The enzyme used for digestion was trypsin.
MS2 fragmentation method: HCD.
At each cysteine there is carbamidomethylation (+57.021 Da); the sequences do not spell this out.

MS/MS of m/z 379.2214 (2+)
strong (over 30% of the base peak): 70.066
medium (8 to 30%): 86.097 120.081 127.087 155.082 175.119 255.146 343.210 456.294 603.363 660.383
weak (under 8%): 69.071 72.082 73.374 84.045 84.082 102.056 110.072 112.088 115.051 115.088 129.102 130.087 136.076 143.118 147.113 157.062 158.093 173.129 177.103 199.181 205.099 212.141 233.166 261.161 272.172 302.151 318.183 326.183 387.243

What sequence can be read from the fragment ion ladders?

For precursor m/z 379.2214 and charge 2+: neutral mass 756.428 Da.

y fragments, read from the C-terminus, starting with one water and one proton (19.018):
y1 175.119: +156.101 = R
y2 272.172: +97.053 = P
y3 343.210: +71.038 = A
y4 456.294: +113.084 = L/I
y5 603.363: +147.069 = F
y6 660.383: +57.020 = G
Final y -> MH+: 97.05 = P

The b ladder begins at 1.007 (a proton) and is read from the N-terminus:
b2 155.082: +154.075 = perhaps G + P (order unknown)
b3 302.151: +147.069 = F

The matching peptide is PGFLAPR; 756.428 Da is its calculated mass. The steps do not tell L from I, so the letters chosen there are not shown by the ladders.

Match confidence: 99%
Explained peaks:
175.119: y1
272.172: y2
343.210: y3
456.294: y4
603.363: y5
660.383: y6
155.082: b2
302.151: b3
158.093: y1-NH3
255.146: y2-NH3
326.183: y3-NH3
127.087: a2
177.103: int. GF-CO
205.099: int. GF
233.166: int. FL-CO
261.161: int. FL
318.183: int. GFL
70.066: Imm-P
86.097: Imm-L/I
112.088: Imm-R-NH3
120.081: Imm-F